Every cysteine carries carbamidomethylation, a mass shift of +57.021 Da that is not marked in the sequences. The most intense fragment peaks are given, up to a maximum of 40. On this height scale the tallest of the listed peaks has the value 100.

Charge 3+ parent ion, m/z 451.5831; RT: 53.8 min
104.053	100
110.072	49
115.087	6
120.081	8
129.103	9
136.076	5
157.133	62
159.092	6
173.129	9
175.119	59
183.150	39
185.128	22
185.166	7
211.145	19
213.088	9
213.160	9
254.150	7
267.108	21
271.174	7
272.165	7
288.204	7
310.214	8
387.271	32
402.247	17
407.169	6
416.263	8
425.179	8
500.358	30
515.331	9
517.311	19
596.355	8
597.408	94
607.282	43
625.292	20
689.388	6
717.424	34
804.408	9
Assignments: y1 +R at 175.12; y2 +I at 288.20; y3 +V at 387.27; y4 +I at 500.36; y5 +P at 597.41; b2 +HE at 267.11; b4 +GT at 425.18; b6 +IS at 625.29; y2-NH3 at 271.17; b4-H2O at 407.17; b6-H2O at 607.28; PI-CO internal at 183.15; IV-CO internal at 185.17; PI internal at 211.15; IV internal at 213.16; PIV internal at 310.21; imm M at 104.05; imm H at 110.07
Top candidate: HEGTISMPIVIR - confident, 99%
Modified residues: none
Mass error: -0.5 ppm
Matched intensity: 68%
Precursor neutral mass: 1351.727 Da
Residues whose order the peaks leave open: H1-E2, G3-T4, I5-S6

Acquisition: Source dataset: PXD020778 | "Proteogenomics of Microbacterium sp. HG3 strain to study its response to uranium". The sample derives from Microbacterium sp. Recorded for this sample: strain: HG3. The peptides come from proteins digested with trypsin. Source instrument: Q Exactive HF.